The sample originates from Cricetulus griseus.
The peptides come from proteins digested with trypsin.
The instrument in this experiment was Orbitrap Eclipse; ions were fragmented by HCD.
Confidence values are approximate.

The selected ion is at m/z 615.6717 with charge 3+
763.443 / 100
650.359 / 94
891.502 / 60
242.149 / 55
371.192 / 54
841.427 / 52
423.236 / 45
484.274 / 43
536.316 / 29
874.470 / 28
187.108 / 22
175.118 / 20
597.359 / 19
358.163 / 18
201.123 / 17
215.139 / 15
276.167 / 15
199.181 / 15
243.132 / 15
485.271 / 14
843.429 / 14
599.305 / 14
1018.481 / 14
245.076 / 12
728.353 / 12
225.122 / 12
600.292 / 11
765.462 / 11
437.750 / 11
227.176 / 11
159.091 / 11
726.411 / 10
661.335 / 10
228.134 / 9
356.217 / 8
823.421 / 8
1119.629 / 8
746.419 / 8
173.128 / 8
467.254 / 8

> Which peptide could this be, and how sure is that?
LQEILEDIQLNLFTR
Conf.: 99%

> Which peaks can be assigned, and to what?
y1 = 175.118, y2 = 276.167, y3 = 423.236, y4 = 536.316, y5 = 650.359, y6 = 763.443, y7 = 891.502, b2 = 242.149, b3 = 371.192, b4 = 484.274, b5 = 597.359, b7 = 841.427, y6-17 = 746.419, y7-17 = 874.470, b2-17 = 225.122, b4-17 = 467.254, b7-18 = 823.421, internal-IL-28 = 199.181, internal-EI-28 = 215.139, internal-IL = 227.176, internal-LN = 228.134, internal-EI = 243.132, internal-ED = 245.076, internal-EIL = 356.217, internal-LED = 358.163

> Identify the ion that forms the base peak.
Identity of m/z 763.443: y6 - the last 6 residues (LNLFTR), charge 1+.

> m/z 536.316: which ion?
m/z 536.316 is due to y4, that is, the last 4 residues (LFTR), charge 1+.